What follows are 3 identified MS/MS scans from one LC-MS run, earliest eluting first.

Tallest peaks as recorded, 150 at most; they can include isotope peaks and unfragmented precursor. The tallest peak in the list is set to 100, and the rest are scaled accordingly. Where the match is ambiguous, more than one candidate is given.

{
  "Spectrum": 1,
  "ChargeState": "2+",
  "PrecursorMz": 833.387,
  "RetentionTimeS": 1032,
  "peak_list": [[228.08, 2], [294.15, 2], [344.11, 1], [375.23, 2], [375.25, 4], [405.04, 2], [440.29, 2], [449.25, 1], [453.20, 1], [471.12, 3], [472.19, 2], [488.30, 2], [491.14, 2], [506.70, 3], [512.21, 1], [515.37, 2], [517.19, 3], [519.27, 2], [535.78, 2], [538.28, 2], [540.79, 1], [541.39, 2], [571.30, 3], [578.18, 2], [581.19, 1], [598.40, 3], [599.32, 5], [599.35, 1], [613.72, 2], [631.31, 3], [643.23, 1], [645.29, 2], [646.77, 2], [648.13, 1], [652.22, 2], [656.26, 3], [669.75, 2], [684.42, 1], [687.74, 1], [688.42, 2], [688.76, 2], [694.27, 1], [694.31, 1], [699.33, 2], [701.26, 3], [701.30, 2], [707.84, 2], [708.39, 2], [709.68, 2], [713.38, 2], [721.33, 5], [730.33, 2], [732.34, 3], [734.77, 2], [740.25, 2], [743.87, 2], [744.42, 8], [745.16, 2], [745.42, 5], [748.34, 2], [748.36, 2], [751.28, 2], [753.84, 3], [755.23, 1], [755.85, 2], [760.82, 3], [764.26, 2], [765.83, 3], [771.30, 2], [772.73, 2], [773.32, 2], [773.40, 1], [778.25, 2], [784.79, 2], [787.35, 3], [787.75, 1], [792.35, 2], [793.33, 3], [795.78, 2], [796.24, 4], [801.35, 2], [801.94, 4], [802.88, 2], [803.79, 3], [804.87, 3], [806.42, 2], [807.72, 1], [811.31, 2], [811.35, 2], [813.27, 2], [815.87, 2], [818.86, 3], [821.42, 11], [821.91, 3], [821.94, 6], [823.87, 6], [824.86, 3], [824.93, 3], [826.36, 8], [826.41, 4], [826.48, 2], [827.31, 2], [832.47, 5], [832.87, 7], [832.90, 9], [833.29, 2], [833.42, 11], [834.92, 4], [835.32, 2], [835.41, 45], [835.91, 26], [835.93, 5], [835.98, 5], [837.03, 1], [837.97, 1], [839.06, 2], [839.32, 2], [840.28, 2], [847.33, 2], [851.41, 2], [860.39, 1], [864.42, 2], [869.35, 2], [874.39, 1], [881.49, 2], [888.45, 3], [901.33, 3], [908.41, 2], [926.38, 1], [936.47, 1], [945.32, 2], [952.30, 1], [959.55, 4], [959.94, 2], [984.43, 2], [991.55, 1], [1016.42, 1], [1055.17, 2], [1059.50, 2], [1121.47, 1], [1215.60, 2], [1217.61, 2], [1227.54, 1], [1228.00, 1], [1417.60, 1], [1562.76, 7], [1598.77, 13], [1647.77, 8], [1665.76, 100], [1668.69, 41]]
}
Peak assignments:
y4 488.30
y6 744.42
y8 959.55
y10 1217.61
b5 578.18
y5-NH3 599.35
b9-NH3^2 517.19
b11-CH4SO 1227.54
b12-NH3^2 694.31
prec 1665.76
y6 iso1 745.42
Candidate: DGEM(+15.99)EESKQQLIDK [probable, 90%]
PTMs: oxidation on M4 | Theoretical neutral mass: 1664.7563 Da | Precursor neutral mass: 1664.759 Da

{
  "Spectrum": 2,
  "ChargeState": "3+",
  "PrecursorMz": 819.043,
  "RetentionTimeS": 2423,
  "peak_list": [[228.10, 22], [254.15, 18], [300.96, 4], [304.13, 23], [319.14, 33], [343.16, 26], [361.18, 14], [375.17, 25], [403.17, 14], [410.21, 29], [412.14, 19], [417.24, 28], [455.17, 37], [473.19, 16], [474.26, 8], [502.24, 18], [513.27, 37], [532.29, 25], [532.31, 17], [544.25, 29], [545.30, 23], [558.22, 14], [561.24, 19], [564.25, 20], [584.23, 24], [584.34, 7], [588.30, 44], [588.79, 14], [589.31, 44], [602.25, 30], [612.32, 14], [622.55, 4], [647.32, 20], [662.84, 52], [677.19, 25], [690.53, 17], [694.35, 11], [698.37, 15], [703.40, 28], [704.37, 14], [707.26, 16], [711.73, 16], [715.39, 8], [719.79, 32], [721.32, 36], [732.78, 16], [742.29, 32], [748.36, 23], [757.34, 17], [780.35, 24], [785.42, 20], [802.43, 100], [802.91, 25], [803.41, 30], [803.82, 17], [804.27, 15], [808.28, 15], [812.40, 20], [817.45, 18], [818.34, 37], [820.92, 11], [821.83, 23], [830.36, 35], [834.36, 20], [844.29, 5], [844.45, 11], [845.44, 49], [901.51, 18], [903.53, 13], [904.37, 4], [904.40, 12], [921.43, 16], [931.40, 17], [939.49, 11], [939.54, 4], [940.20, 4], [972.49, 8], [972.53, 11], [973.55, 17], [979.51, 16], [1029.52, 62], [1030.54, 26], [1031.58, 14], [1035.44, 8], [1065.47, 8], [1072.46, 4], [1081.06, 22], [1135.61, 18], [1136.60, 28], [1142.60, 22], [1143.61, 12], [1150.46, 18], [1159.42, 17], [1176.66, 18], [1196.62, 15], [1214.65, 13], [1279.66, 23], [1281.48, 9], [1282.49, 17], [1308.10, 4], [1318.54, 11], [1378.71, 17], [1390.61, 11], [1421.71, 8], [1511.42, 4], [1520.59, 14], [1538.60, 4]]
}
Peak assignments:
y5 588.30
y7 802.43
y8 901.51
y11 1176.66
b3 403.17
b6 707.26
b7 808.28
b9 1035.44
b10 1150.46
y4-H2O 513.27
y7-NH3 785.42
a3 375.17
Candidate: LC(+57.02)EGSC(+57.02)TLNDEFGAVTIGNIER [probable, 90%]
PTMs: carbamidomethylation on C2 and carbamidomethylation on C6 | Theoretical neutral mass: 2454.1155 Da | Precursor neutral mass: 2454.107 Da

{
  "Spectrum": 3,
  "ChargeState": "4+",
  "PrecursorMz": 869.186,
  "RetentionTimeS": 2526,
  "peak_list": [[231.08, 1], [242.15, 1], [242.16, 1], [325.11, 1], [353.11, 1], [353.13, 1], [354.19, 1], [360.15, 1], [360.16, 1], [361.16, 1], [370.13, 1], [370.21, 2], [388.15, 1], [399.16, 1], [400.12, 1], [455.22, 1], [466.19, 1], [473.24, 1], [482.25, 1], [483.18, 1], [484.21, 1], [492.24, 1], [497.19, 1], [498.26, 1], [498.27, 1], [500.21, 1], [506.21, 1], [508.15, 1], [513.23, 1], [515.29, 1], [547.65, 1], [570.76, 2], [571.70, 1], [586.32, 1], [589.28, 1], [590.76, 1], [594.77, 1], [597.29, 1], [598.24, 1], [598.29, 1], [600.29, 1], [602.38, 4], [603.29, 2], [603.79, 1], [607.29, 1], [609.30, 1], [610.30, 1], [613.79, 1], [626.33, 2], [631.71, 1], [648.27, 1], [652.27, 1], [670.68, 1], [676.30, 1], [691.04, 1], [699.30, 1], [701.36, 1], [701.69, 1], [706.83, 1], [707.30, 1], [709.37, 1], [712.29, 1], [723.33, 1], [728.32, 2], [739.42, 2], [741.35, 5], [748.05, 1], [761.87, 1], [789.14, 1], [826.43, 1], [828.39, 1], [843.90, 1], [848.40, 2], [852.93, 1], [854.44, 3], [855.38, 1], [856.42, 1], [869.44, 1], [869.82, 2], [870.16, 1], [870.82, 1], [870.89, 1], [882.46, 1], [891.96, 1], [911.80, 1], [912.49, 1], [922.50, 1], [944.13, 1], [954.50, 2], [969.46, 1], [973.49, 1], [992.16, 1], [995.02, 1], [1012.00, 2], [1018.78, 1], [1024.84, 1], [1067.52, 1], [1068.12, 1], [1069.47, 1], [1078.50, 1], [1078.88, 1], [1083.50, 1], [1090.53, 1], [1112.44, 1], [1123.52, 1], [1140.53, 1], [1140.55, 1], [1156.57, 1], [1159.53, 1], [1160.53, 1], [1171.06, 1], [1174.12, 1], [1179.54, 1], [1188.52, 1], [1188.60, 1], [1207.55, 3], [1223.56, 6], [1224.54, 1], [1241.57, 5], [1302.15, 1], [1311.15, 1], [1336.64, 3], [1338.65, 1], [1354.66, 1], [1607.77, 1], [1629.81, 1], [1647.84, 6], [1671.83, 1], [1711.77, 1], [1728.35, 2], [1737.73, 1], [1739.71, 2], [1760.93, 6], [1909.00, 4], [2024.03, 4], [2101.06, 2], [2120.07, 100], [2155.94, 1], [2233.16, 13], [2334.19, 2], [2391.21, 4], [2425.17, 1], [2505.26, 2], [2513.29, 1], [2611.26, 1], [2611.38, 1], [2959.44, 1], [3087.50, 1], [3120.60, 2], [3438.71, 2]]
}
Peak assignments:
y4 602.38
y14 1647.84
y15 1760.93
y16^2 954.50
y17^2 1012.00
y18 2120.07
y19 2233.16
y20 2334.19
y21 2391.21
y22 2505.26
y24^3 911.80
b2 242.15
b3 370.21
b4 498.26
b5 626.33
b6 741.35
b7 854.44
b8 969.46
b9 1083.50
b10 1140.53
b11 1241.57
b12 1354.66
y14-H2O 1629.81
y23-NH3^2 1302.15
y26-NH3 2959.44
y27-NH3 3087.50
y28-H2O^2 1607.77
y29-H2O^2 1671.83
b5-NH3 609.30
b6-H2O 723.33
b11-H2O 1223.56
b11-NH3 1224.54
b12-H2O 1336.64
int PDF 360.16
int LPDF 473.24
int QQQD 500.21
Candidate: IQQQQDIDNGTLPDFISETASIRDADWKIR [probable, 90%]
PTMs: none | Theoretical neutral mass: 3472.7223 Da | Precursor neutral mass: 3472.715 Da

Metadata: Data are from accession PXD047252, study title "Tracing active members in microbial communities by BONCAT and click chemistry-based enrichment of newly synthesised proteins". Species listed for the study: Saccharomyces cerevisiae and Escherichia coli str. K-12 substr. W3110. Experimental condition: extract: newly synthesised protein eluate (amino acid-blocked streptavidin beads). Digestion of the proteins employed trypsin. The experiment used Bruker Daltonics timsTOF series as its mass spectrometer.